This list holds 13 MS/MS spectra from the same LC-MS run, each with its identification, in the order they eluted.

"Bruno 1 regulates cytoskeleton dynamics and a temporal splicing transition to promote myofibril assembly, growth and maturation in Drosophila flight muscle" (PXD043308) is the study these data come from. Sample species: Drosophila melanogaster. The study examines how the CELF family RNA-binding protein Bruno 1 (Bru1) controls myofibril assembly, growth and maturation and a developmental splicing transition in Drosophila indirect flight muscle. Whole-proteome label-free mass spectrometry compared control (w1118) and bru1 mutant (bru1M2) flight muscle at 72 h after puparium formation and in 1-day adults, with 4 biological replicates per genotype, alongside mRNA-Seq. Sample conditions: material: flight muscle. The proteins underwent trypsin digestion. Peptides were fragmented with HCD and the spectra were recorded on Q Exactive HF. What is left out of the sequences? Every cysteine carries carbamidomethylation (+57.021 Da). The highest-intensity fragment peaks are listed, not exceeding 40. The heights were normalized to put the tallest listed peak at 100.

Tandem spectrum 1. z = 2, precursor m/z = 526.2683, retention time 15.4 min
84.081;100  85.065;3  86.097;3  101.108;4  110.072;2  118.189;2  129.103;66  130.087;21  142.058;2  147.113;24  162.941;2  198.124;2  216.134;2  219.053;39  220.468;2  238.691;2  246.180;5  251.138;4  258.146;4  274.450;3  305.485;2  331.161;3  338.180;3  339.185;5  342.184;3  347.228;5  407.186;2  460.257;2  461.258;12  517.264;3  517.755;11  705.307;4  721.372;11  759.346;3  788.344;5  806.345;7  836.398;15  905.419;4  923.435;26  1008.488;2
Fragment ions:
* 147.113 = y1 +K
* 246.180 = y2 +V
* 347.228 = y3 +T
* 721.372 = y7
* 836.398 = y8 +D
* 923.435 = y9 +S
* 216.134 = b2 +KS
* 331.161 = b3 +D
* 705.307 = b7
* 806.345 = b8 +T
* 905.419 = b9 +V
* 129.103 = y1-H2O
* 130.087 = y1-NH3
* 198.124 = b2-H2O
* 788.344 = b8-H2O
* 101.108 = a1
* 517.264 = prec-H2O(2+)
* 517.755 = prec-NH3(2+)
* 84.081 = imm K-NH3
Candidates:
#1 KSDGSTETVK	confident, 99%

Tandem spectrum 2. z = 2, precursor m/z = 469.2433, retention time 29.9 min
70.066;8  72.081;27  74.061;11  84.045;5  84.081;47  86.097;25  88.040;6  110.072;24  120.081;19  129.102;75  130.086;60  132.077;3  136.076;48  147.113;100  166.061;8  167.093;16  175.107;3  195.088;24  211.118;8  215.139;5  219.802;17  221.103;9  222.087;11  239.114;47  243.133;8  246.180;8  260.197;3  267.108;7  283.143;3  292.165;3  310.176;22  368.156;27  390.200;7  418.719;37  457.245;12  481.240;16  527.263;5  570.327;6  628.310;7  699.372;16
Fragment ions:
* 147.113 = y1 +K
* 310.176 = y2 +Y
* 457.245 = y3 +F
* 570.327 = y4 +I
* 699.372 = y5 +E
* 418.719 = y6(2+) +H
* 239.114 = b2 +TH
* 368.156 = b3 +E
* 481.240 = b4 +I
* 628.310 = b5 +F
* 129.102 = y1-H2O
* 130.086 = y1-NH3
* 292.165 = y2-H2O
* 221.103 = b2-H2O
* 74.061 = a1
* 211.118 = a2
* 215.139 = internal EI-CO
* 243.133 = internal EI
* 267.108 = internal HE
* 390.200 = internal EIF
* 527.263 = internal HEIF
* 84.045 = imm E-H2O
* 84.081 = imm K-NH3
* 86.097 = imm L/I
* 110.072 = imm H
* 120.081 = imm F
* 136.076 = imm Y
Candidates:
#1 THEIFYK	confident, 99%

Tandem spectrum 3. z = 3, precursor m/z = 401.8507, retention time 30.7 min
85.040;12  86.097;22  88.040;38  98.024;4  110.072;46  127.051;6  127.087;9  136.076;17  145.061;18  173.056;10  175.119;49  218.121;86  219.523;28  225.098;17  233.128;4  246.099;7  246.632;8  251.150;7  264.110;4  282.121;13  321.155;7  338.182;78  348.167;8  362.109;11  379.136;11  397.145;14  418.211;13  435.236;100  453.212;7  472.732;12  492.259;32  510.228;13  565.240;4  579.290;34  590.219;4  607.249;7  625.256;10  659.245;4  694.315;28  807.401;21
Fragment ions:
* 175.119 = y1 +R
* 338.182 = y2 +Y
* 435.236 = y3 +P
* 218.121 = y3(2+)
* 492.259 = y4 +G
* 246.632 = y4(2+)
* 579.290 = y5 +S
* 694.315 = y6 +D
* 807.401 = y7 +L
* 472.732 = y8(2+) +H
* 173.056 = b2 +DG
* 397.145 = b4 +SH
* 510.228 = b5 +L
* 625.256 = b6 +D
* 321.155 = y2-NH3
* 418.211 = y3-NH3
* 379.136 = b4-H2O
* 607.249 = b6-H2O
* 88.040 = a1
* 145.061 = a2
* 225.098 = internal SH
* 251.150 = internal HL
* 264.110 = internal GSH-H2O
* 282.121 = internal GSH
* 453.212 = internal SHLD
* 86.097 = imm L/I
* 110.072 = imm H
* 136.076 = imm Y
Candidates:
#1 DGSHLDSGPYR	confident, 99%

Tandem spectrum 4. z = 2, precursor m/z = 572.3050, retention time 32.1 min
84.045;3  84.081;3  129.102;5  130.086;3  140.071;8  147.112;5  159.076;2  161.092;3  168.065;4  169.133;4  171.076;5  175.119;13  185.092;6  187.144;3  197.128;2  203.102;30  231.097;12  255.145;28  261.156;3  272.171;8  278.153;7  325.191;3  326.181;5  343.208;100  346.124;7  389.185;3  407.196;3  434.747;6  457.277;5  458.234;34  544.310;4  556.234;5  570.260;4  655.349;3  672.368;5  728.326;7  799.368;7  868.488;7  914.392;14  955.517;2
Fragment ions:
* 147.112 = y1 +K
* 261.156 = y2 +N
* 457.277 = y4 +PV
* 544.310 = y5 +S
* 672.368 = y6 +Q
* 868.488 = y8 +PV
* 434.747 = y8(2+)
* 955.517 = y9 +S
* 129.102 = y1-H2O
* 130.086 = y1-NH3
* 171.076 = b2-H2O
* 161.092 = a2
* 84.045 = imm Q-NH3
* 84.081 = imm K-NH3
Candidates:
#1 TSSPVQSPVNK	probable, 90%
Probably co-isolated: TEDAGTYEMK, 2+, precursor 572.74. Ions: b2 231.097, y2 278.153, b3 346.124, y3 407.196, y4 570.260, y6 728.326, y7 799.368, y8 914.392

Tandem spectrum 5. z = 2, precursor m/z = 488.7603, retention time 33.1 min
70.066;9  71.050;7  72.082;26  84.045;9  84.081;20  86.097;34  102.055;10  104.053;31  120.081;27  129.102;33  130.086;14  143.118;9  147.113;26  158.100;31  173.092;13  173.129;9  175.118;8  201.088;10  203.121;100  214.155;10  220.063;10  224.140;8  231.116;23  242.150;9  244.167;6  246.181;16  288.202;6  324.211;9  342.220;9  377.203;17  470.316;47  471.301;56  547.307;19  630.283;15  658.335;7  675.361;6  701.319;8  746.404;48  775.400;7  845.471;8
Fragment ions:
* 147.113 = y1 +K
* 377.203 = y3 +TE
* 547.307 = y5 +GL
* 675.361 = y6 +Q
* 746.404 = y7 +A
* 845.471 = y8 +V
* 231.116 = b2 +MV
* 129.102 = y1-H2O
* 130.086 = y1-NH3
* 658.335 = y6-NH3
* 203.121 = a2
* 72.082 = imm V
* 84.045 = imm E-H2O
* 84.081 = imm K-NH3
* 86.097 = imm L/I
* 102.055 = imm E
* 104.053 = imm M
Candidates:
#1 MVAQGLTEK	confident, 99%

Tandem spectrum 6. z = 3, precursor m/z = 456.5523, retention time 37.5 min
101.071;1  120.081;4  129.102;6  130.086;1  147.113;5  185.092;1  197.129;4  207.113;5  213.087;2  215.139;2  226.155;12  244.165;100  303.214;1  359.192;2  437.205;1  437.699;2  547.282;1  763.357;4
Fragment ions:
* 147.113 = y1 +K
* 303.214 = y2 +R
* 547.282 = y4 +ED
* 763.357 = y6 +SE
* 129.102 = y1-H2O
* 130.086 = y1-NH3
* 437.205 = y7-H2O(2+)
* 437.699 = y7-NH3(2+)
* 215.139 = a2
* 101.071 = imm Q
* 120.081 = imm F
Candidates:
#1 ELSFQSEEDRK	probable, 90%

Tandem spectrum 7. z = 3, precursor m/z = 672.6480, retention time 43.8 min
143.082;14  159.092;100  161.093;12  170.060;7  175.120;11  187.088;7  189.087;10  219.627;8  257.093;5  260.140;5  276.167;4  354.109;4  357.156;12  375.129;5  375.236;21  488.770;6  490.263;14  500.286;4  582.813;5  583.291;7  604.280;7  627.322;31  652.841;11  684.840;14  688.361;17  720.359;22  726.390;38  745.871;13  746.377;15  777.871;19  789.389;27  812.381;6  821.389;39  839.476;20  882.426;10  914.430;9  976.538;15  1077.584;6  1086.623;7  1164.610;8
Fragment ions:
* 175.120 = y1 +R
* 276.167 = y2 +T
* 375.236 = y3 +V
* 490.263 = y4 +D
* 627.322 = y5 +H
* 726.390 = y6 +V
* 839.476 = y7 +I
* 976.538 = y8 +H
* 488.770 = y8(2+)
* 1077.584 = y9 +T
* 1164.610 = y10 +S
* 582.813 = y10(2+)
* 684.840 = y12(2+) +GM(+15.99)
* 720.359 = y13(2+) +A
* 777.871 = y14(2+) +D
* 821.389 = y15(2+) +S
* 914.430 = y16(2+) +W
* 189.087 = b2 +ST
* 652.841 = y12-CH4SO(2+)
* 688.361 = y13-CH4SO(2+)
* 745.871 = y14-CH4SO(2+)
* 789.389 = y15-CH4SO(2+)
* 812.381 = y15-H2O(2+)
* 882.426 = y16-CH4SO(2+)
* 357.156 = b3-H2O
* 161.093 = a2
* 159.092 = imm W
* 746.377 = y14-CH4SO(2+) 13C
Candidates:
#1 STWSDAGM(+15.99)STHIVHDVTR	confident, 99%

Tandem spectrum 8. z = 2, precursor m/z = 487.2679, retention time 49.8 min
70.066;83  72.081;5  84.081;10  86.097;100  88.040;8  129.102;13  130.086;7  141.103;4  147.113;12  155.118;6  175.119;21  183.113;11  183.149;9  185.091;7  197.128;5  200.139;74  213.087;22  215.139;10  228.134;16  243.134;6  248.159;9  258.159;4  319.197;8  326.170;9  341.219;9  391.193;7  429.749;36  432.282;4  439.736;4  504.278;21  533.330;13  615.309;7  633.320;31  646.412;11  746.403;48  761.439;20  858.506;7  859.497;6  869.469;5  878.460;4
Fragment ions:
* 175.119 = y1 +R
* 391.193 = y3 +TD
* 504.278 = y4 +L
* 633.320 = y5 +E
* 746.403 = y6 +L
* 228.134 = b2 +NL
* 341.219 = b3 +L
* 615.309 = y5-H2O
* 200.139 = a2
* 197.128 = internal LT-H2O
* 215.139 = internal LT
* 243.134 = internal LE
* 86.097 = imm L/I
* 88.040 = imm D
Candidates:
#1 NLLELTDR	confident, 99%
Probably co-isolated: LPDITLATK, 2+, precursor 486.29. Ions: y1 147.113, y2 248.159, y3 319.197, b3 326.170, y4 432.282, y5 533.330, y6 646.412, y7 761.439

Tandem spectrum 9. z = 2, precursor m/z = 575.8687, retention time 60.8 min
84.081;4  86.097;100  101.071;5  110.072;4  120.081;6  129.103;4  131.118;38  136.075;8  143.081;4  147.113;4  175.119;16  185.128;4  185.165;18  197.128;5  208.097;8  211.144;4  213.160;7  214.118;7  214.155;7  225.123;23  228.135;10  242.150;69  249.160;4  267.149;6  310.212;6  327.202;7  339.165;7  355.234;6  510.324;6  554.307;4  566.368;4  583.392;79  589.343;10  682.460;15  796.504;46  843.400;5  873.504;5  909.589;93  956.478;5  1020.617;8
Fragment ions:
* 175.119 = y1 +R
* 583.392 = y5
* 682.460 = y6 +V
* 796.504 = y7 +N
* 909.589 = y8 +L
* 242.150 = b2 +LQ
* 355.234 = b3 +L
* 566.368 = y5-NH3
* 1020.617 = y9-NH3
* 225.123 = b2-NH3
* 214.155 = a2
* 185.165 = internal LV-CO
* 197.128 = internal VP
* 211.144 = internal PL
* 213.160 = internal LV
* 214.118 = internal NV
* 228.135 = internal LN
* 310.212 = internal VPL
* 327.202 = internal LNV
* 86.097 = imm L/I
* 101.071 = imm Q
Candidates:
#1 LQLNVPLVVR	confident, 99%

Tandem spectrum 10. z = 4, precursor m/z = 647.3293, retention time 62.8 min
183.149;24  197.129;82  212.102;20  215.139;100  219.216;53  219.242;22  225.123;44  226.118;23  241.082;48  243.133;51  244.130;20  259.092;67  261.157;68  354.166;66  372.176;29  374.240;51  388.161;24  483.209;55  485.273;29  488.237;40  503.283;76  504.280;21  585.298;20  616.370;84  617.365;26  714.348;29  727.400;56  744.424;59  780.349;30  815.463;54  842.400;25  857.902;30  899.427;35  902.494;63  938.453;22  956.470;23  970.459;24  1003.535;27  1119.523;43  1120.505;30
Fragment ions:
* 261.157 = y2 +NK
* 374.240 = y3 +L
* 503.283 = y4 +E
* 616.370 = y5 +I
* 744.424 = y6 +Q
* 815.463 = y7 +A
* 902.494 = y8 +S
* 1003.535 = y9 +T
* 243.133 = b2 +EL
* 372.176 = b3 +E
* 956.470 = b8
* 244.130 = y2-NH3
* 485.273 = y4-H2O
* 727.400 = y6-NH3
* 225.123 = b2-H2O
* 354.166 = b3-H2O
* 483.209 = b4-H2O
* 938.453 = b8-H2O
* 215.139 = a2
* 241.082 = internal EE-H2O
* 259.092 = internal EE
Candidates:
#1 ELEELGERLEEAGGATSAQIELNK	probable, 90%

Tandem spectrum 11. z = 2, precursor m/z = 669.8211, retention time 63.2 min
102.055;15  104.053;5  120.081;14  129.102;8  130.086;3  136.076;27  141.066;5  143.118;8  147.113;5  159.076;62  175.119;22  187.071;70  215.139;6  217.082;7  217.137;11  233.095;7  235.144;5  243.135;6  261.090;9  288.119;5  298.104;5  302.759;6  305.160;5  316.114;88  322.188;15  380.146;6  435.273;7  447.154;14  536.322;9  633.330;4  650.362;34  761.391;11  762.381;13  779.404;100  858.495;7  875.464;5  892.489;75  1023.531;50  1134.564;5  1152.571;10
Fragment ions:
* 175.119 = y1 +R
* 322.188 = y2 +F
* 435.273 = y3 +L
* 536.322 = y4 +T
* 650.362 = y5 +N
* 779.404 = y6 +E
* 892.489 = y7 +I
* 1023.531 = y8 +M
* 1152.571 = y9 +E
* 187.071 = b2 +DA
* 316.114 = b3 +E
* 447.154 = b4 +M
* 305.160 = y2-NH3
* 633.330 = y5-NH3
* 761.391 = y6-H2O
* 762.381 = y6-NH3
* 875.464 = y7-NH3
* 1134.564 = y9-H2O
* 298.104 = b3-H2O
* 159.076 = a2
* 288.119 = a3
* 215.139 = internal TL
* 233.095 = internal EM-CO
* 243.135 = internal IE
* 261.090 = internal EM
* 102.055 = imm E
* 104.053 = imm M
* 120.081 = imm F
Candidates:
#1 DAEMIENTLFR	confident, 99%

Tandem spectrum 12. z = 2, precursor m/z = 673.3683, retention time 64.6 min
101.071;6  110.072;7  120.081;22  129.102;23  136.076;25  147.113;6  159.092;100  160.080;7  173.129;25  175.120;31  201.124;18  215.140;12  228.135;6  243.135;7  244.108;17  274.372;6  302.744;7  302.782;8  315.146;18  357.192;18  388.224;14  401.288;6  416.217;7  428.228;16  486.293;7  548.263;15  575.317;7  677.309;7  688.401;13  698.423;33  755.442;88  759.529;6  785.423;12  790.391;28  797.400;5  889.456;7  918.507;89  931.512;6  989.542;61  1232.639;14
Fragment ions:
* 175.120 = y1 +R
* 401.288 = y3 +LI
* 698.423 = y6 +PAE
* 755.442 = y7 +G
* 918.507 = y8 +Y
* 989.542 = y9 +A
* 1232.639 = y11 +GW
* 357.192 = b3 +IGW
* 428.228 = b4 +A
* 215.140 = internal EL-CO
* 243.135 = internal EL
* 244.108 = internal GW
* 315.146 = internal GWA
* 136.076 = imm Y
* 159.092 = imm W
Candidates:
#1 IGWAYGPAELIR	confident, 99%

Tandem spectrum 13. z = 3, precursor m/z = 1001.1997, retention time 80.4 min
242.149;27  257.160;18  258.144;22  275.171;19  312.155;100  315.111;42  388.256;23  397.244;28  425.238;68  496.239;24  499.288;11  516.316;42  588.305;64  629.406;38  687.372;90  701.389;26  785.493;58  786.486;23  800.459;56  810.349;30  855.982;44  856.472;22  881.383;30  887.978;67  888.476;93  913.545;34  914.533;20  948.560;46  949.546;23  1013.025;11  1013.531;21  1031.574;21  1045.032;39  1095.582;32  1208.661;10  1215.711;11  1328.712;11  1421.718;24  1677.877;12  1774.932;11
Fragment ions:
* 275.171 = y2 +QK
* 388.256 = y3 +L
* 516.316 = y4 +Q
* 629.406 = y5 +L
* 785.493 = y7 +GV
* 948.560 = y8 +Y
* 1095.582 = y9 +M(+15.99)
* 1208.661 = y10 +L
* 1677.877 = y15
* 1774.932 = y16 +P
* 887.978 = y16(2+)
* 1045.032 = y19(2+) +PGC
* 913.545 = b8
* 257.160 = y2-H2O
* 258.144 = y2-NH3
* 499.288 = y4-NH3
* 1215.711 = y11-CH4SO
* 855.982 = y16-CH4SO(2+)
* 1013.025 = y19-CH4SO(2+)
* 312.155 = internal PVD
* 315.111 = internal PGC
* 425.238 = internal IPVD
* 496.239 = internal PPTAE
* 588.305 = internal PVDIY
* 687.372 = internal PVDIYV
* 888.476 = y16(2+) 13C
* 1013.531 = y19-CH4SO(2+) 13C
Candidates:
#1 IIPVDIYVPGCPPTAEALM(+15.99)YGVLQLQK	probable, 90%